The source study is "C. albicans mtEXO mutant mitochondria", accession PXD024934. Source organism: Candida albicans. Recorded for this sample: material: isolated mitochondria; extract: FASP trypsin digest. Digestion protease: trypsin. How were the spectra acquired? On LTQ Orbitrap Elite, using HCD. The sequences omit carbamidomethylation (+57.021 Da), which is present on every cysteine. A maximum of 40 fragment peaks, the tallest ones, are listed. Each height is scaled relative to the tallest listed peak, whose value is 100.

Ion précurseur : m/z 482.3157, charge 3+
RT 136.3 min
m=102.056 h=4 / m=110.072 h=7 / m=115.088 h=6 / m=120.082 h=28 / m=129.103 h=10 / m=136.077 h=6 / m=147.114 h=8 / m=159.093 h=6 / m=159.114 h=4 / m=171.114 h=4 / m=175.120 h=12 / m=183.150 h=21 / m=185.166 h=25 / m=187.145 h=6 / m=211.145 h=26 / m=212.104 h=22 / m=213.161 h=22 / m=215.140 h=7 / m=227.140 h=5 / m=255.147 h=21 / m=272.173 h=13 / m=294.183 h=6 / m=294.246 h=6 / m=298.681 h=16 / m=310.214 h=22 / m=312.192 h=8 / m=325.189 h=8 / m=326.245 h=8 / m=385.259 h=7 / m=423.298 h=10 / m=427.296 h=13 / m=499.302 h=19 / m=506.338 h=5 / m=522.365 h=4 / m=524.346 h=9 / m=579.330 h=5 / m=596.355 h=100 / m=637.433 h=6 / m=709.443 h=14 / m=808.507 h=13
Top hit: IVLTPIVLPNLPR (99%)
Formula: C69H121N17O16; Theoretical neutral mass: 1443.9177 Da; Mass error: +5.2 ppm; Cleavages seen: 11 of 12; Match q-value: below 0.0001; Order not shown by the fragments: I1-V2
Assignments:
175.120  y1
183.150  int(PI-CO)
185.166  a2
187.145  int(LT-CO)
211.145  int(PI)
212.104  int(PN)
213.161  b2
215.140  int(LT)
255.147  y2-NH3
272.173  y2
294.183  int(LTP-H2O)
298.681  y5++
310.214  int(PIV)
312.192  int(LTP)
325.189  int(LPN)
326.245  b3
385.259  y3
423.298  int(PIVL)
427.296  b4
499.302  y4
506.338  b5-H2O
524.346  b5
579.330  y5-NH3
596.355  y5
637.433  b6
709.443  y6
808.507  y7